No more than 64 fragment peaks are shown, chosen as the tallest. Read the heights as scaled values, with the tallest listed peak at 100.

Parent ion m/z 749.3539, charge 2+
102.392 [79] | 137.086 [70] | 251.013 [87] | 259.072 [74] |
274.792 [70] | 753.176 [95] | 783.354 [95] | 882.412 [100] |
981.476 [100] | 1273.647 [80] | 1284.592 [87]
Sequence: ATNTEVVSC[Propionamide]EFAR, 35%
Precursor neutral mass: 1496.693 Da
Assignments:
| m/z | ion |
|---|---|
| 783.354 | y6 |
| 882.412 | y7 |
| 981.476 | y8 |

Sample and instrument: The sample was sourced from Eubacterium maltosivorans. Cell pellets were sonicated, reduced (DTT), denatured (urea), alkylated (acrylamide), cleaned up by PAC on speedbeads, trypsin-digested overnight; peptides analysed by nanoLC-MS/MS on an Orbitrap Exploris 480. Sample details: material: cells; medium: basal medium with 2.5 g/L peptone and 2.5 g/L yeast extract; treatment: choline; dose: 20 mM; time: late exponential phase. Proteolysis was carried out with trypsin. MS2 spectra: HCD, acquired on Orbitrap Exploris 480.